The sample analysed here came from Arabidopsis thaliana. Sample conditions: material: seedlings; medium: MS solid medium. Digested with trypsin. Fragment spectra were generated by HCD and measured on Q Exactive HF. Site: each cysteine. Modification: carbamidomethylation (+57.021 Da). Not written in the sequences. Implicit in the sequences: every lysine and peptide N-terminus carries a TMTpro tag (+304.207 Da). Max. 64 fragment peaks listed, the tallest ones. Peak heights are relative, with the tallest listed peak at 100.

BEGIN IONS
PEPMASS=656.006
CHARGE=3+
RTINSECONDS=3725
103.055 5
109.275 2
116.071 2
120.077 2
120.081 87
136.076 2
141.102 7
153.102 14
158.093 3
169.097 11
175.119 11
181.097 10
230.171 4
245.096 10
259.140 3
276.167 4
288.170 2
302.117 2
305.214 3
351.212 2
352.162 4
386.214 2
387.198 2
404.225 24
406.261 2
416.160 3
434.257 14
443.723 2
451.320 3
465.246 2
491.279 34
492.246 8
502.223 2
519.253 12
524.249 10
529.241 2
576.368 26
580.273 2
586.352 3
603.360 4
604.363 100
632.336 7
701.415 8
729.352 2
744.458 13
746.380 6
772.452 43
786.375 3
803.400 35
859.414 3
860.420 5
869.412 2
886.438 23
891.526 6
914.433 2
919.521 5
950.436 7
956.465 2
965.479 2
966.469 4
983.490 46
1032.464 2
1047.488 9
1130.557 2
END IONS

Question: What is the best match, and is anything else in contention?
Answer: EGLPAFPM(ox)GNIDQTR
How sure: 99%

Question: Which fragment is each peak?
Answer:
| m/z | ion |
|---|---|
| 120.081 | Imm-F |
| 141.102 | PA-CO internal |
| 158.093 | y1-NH3 |
| 169.097 | PA internal |
| 175.119 | y1 |
| 245.096 | PM(ox) internal |
| 259.140 | y2-NH3 |
| 276.167 | y2 |
| 302.117 | PM(ox)G internal |
| 305.214 | tag ion |
| 386.214 | y3-H2O |
| 387.198 | y3-NH3 |
| 404.225 | y3 |
| 406.261 | a1 |
| 416.160 | PM(ox)GN internal |
| 434.257 | b1 |
| 491.279 | b2 |
| 492.246 | y9-CH4SO++ |
| 502.223 | y4-NH3 |
| 519.253 | y4 |
| 524.249 | y9++ |
| 529.241 | PM(ox)GNI internal |
| 576.368 | a3 |
| 586.352 | b3-H2O |
| 604.363 | b3 |
| 632.336 | y5 |
| 701.415 | b4 |
| 729.352 | y6-NH3 |
| 744.458 | a5 |
| 746.380 | y6 |
| 772.452 | b5 |
| 786.375 | y7-NH3 |
| 803.400 | y7 |
| 886.438 | y8-CH4SO |
| 891.526 | a6 |
| 919.521 | b6 |
| 950.436 | y8 |
| 983.490 | y9-CH4SO |
| 1047.488 | y9 |
| 1130.557 | y10-CH4SO |

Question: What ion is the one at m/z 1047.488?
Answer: That's y9 at m/z 1047.488, in other words the last 9 residues (PMGNIDQTR), charge 1+.

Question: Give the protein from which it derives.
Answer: Ketol-acid reductoisomerase, chloroplastic (At3g58610, Q05758), residues 420 to 434.

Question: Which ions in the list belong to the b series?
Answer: b1, b2, b3, b4, b5 and b6.